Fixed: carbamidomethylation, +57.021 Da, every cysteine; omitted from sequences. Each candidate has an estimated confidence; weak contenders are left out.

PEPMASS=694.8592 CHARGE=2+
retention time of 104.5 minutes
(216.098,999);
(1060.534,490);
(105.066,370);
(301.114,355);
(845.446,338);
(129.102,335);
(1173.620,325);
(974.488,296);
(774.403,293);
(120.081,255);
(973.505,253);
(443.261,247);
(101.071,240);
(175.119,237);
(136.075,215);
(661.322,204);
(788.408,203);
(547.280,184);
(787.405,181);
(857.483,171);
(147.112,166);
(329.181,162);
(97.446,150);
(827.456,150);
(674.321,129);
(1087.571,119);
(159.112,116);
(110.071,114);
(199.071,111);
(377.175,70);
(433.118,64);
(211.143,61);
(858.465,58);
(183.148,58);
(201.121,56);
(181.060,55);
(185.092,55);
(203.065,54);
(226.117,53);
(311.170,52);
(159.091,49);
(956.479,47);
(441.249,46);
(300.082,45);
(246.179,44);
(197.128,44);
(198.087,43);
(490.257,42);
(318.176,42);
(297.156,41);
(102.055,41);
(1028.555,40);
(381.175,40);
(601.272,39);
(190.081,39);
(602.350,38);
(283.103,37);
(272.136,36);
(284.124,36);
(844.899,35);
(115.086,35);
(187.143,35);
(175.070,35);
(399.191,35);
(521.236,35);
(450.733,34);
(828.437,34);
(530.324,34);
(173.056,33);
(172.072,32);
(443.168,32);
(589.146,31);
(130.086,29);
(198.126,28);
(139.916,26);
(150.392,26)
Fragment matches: {"y1 +R": 175.12, "y3 +SD": 377.18, "y4 +L": 490.26, "y5 +G": 547.28, "y6 +N": 661.32, "y7 +L": 774.40, "y8 +A": 845.45, "y9 +Q": 973.51, "y10 +S": 1060.53, "y11 +L": 1173.62, "b2 +SQ": 216.10, "b3 +L": 329.18, "y2-H2O": 272.14, "y9-NH3": 956.48, "b2-H2O": 198.09, "b2-NH3": 199.07, "b3-H2O": 311.17, "b4-NH3": 399.19, "int NG": 172.07, "int SD-CO": 175.07, "int LS": 201.12, "int SD": 203.07, "imm(Q)": 101.07}
Sequence: SQLSQALNGLSDR
Assignment confidence: 99%
Also possible: -
Modified residues: none | Elemental formula: C56H97N19O22 | Bonds covered: 10 of 12 | Species: Mus musculus | Precursor neutral mass: 1387.704 Da | Residues whose order the peaks leave open: S1-Q2, S11-D12

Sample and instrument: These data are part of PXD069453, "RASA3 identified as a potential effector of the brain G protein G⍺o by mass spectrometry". Sample source (organism): Mus musculus. Experimental condition: material: whole brain lysate immunoprecipitate; treatment: anti-Gαo IP, GDP; dose: 100 µM nucleotide; extract: gel plug in-gel tryptic digest. The peptides result from digestion with trypsin. Fragmentation by HCD; spectra measured on Q Exactive Plus.